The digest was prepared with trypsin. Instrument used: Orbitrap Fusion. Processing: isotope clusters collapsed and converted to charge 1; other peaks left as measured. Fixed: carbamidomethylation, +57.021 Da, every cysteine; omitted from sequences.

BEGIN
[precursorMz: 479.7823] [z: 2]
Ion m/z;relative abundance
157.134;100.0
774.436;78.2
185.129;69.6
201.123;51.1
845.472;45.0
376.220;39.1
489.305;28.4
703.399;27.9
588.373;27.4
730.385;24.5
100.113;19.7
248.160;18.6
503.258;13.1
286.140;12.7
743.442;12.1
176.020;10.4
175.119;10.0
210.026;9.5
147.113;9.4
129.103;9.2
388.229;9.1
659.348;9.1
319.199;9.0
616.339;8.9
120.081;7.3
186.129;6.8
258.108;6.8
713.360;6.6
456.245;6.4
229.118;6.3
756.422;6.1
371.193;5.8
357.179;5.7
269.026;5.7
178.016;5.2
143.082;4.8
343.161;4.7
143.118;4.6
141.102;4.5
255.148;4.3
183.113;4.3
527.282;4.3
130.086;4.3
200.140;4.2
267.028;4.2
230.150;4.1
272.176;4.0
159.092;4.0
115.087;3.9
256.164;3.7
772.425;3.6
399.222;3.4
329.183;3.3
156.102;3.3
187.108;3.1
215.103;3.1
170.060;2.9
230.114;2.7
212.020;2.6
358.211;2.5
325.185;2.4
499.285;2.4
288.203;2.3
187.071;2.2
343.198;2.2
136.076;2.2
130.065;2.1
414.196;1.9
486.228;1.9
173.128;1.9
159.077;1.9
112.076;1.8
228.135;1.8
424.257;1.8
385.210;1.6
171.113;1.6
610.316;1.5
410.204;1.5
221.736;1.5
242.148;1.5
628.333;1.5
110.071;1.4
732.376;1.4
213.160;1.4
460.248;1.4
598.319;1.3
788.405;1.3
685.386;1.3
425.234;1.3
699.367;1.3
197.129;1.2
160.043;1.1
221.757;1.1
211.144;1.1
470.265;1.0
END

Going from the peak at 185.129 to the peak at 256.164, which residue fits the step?
The distance between the peaks is 71.035, which fits the residue mass of alanine (A), 71.037.

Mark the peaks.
{"115.087": "internal-AA-CO", "129.103": "y1-H2O", "130.086": "y1-NH3", "143.082": "internal-AA", "143.118": "internal-LG-CO", "147.113": "y1", "157.134": "a2", "159.077": "internal-AD-CO", "171.113": "internal-LG", "185.129": "b2", "187.071": "internal-AD", "187.108": "internal-DV-CO", "213.160": "internal-VL", "215.103": "internal-DV", "230.114": "internal-GAT", "230.150": "y2-H2O", "242.148": "internal-LGA", "248.160": "y2", "256.164": "b3", "258.108": "internal-AAD", "286.140": "internal-ADV", "319.199": "y3", "343.198": "y7-H2O^2", "357.179": "internal-AADV", "358.211": "y4-H2O", "371.193": "b4", "376.220": "y4", "385.210": "internal-DVLG", "399.222": "internal-ADVL", "470.265": "b5", "489.305": "y5", "588.373": "y6", "685.386": "y7-H2O", "703.399": "y7", "756.422": "y8-H2O", "774.436": "y8", "845.472": "y9"}

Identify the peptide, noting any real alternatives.
LAADVLGATK (near certain)

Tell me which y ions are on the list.
y1, y2, y3, y4, y5, y6, y7, y8 and y9.

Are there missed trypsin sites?
No, none.